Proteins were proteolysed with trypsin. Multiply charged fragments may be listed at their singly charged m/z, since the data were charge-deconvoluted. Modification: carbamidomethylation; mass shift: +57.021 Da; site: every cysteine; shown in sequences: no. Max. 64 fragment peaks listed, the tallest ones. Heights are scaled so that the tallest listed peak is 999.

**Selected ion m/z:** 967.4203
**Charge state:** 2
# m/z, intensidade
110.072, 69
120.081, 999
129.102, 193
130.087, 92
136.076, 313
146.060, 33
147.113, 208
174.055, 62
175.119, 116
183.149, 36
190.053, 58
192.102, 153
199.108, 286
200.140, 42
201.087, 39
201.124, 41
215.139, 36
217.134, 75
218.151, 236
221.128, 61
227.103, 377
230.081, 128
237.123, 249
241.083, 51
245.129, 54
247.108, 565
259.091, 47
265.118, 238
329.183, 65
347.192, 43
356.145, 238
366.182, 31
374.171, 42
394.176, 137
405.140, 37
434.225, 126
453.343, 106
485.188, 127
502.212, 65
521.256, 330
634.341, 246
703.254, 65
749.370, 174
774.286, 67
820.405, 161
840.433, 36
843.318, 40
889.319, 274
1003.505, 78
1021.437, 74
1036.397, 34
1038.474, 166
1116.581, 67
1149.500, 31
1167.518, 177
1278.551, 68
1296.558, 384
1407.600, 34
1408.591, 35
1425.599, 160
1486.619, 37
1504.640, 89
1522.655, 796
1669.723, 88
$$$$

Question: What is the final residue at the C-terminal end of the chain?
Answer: Lysine, K.

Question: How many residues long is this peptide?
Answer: Residues: 16.

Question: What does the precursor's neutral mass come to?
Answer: Using (m/z − 1.00728) × 2, the mass is 1932.826 Da.

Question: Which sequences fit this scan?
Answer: YTFPEEEW(diox)ADISSEAK (prob. 90%)

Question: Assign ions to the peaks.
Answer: imm. F at 120.081, y(13) at 1522.655, b(2)-H2O at 247.108, y(11) at 1296.558, int. PE at 227.103, y(5) at 521.256, imm. Y at 136.076, int. PE-CO at 199.108, a(2) at 237.123, y(6) at 634.341, int. PEE at 356.145, b(2) at 265.118, y(2) at 218.151, y(1) at 147.113, y(1)-H2O at 129.102, y(10) at 1167.518, y(7) at 749.370, y(9) at 1038.474, y(8) at 820.405, y(12) at 1425.599, b(3)-H2O at 394.176, int. PEEE at 485.188, y(4) at 434.225, y(1)-NH3 at 130.087, y(13)-H2O at 1504.640, y(14) at 1669.723, int. FP-CO at 217.134, y(11)-H2O at 1278.551, int. PEEEW(diox) at 703.254, y(3)-H2O at 329.183, int. FP at 245.129, int. EE-H2O at 241.083, int. EE at 259.091, y(3) at 347.192, y(2)-H2O at 200.140, int. FPE at 374.171, y(2)-NH3 at 201.124, int. EA at 201.087, int. W(diox)AD at 405.140, y(12)-H2O 13C at 1408.591, y(12)-H2O at 1407.600, y(10)-H2O at 1149.500

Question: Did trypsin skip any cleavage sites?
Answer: There are none.

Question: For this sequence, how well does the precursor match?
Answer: The error is -0.2 ppm, given a calculated m/z of 967.4205.

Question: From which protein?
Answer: non-specific serine/threonine protein kinase (LOC118262075, A0A9R0CTP8, Spodoptera frugiperda), residues 344 to 359; the same sequence is also encoded elsewhere (other genes: 1).